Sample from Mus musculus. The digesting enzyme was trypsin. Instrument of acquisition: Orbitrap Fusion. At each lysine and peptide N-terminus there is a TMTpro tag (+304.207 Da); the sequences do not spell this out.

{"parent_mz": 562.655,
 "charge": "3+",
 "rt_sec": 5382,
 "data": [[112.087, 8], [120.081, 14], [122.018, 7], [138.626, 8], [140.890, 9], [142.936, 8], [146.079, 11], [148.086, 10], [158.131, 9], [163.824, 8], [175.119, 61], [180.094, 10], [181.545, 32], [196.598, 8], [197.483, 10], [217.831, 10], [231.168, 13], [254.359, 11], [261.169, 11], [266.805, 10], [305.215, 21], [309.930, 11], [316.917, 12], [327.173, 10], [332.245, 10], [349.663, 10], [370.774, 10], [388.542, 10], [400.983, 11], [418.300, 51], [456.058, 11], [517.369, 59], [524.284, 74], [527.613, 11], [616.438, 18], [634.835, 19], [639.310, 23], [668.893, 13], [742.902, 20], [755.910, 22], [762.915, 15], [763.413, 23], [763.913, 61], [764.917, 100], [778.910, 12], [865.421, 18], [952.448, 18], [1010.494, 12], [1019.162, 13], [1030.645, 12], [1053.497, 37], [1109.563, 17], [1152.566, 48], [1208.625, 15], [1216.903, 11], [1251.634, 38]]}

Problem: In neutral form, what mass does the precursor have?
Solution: Mass (neutral) 1684.943 Da, computed as (m/z − 1.00728) × 3.

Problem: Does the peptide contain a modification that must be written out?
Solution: Modifications to report: none.

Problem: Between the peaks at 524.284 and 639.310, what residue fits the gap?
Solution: A residue mass of 115.027, that of aspartate (D), matches the observed gap of 115.026.

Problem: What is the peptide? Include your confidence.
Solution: LVVTSSRDTTFR [near certain, 99%]

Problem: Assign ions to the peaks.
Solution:
m/z 175.12: y1
m/z 524.28: y4
m/z 639.31: y5
m/z 634.84: y11^2
m/z 418.30: b1
m/z 517.37: b2
m/z 616.44: b3
m/z 865.42: y7-NH3
m/z 952.45: y8-NH3
m/z 1053.50: y9-NH3
m/z 1152.57: y10-NH3
m/z 1251.63: y11-NH3
m/z 112.09: immonium R-NH3
m/z 120.08: immonium F
m/z 305.22: tag ion